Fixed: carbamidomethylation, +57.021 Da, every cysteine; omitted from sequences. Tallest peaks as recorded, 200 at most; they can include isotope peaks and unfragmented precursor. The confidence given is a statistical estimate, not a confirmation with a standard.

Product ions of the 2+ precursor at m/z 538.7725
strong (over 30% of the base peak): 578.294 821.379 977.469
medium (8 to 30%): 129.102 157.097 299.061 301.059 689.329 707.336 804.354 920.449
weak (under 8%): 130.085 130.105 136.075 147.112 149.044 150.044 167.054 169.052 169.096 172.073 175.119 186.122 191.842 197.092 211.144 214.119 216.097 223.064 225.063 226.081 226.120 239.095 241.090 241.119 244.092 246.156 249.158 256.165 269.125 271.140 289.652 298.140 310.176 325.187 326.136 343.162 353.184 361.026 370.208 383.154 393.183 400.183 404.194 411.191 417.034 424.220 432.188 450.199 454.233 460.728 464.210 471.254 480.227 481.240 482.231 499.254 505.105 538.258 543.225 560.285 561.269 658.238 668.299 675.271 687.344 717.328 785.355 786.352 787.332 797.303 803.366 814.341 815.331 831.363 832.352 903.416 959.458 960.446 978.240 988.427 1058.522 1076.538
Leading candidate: VGVNEPGNYK
Confidence: 99%
Mods: none | Mass error: +0.6 ppm | Matched intensity: 80%
Fragment annotation:
  147.112 y1
  310.176 y2
  424.220 y3
  481.240 y4
  578.294 y5
  289.652 y5^2
  707.336 y6
  821.379 y7
  411.191 y7^2
  920.449 y8
  460.728 y8^2
  977.469 y9
  157.097 b2
  256.165 b3
  370.208 b4
  499.254 b5
  130.085 y1-NH3
  464.210 y4-NH3
  561.269 y5-NH3
  689.329 y6-H2O
  803.366 y7-H2O
  804.354 y7-NH3
  903.416 y8-NH3
  959.458 y9-H2O
  960.446 y9-NH3
  353.184 b4-NH3
  129.102 a2
  471.254 a5
  1076.538 p
  172.073 internal GN
  186.122 internal VN-CO
  214.119 internal VN
  216.097 internal NE-CO
  226.081 internal NE-H2O
  244.092 internal NE
  269.125 internal PGN
  271.140 internal GVN
  343.162 internal VNE
  400.183 internal GVNE
  432.188 internal PGNY
  136.075 Imm-Y
  130.105 a2+i

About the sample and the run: The study covers Spodoptera frugiperda and Trichoplusia ni. Experimental condition: strain: High Five; material: cells; extract: tryptic peptides, high pH reversed-phase prefractionated; method: MaxQuant Andromeda peak list, HCD FTMS. Digest: trypsin. The peak lists were processed by MaxQuant, which moves fragments of known charge to their 1+ m/z.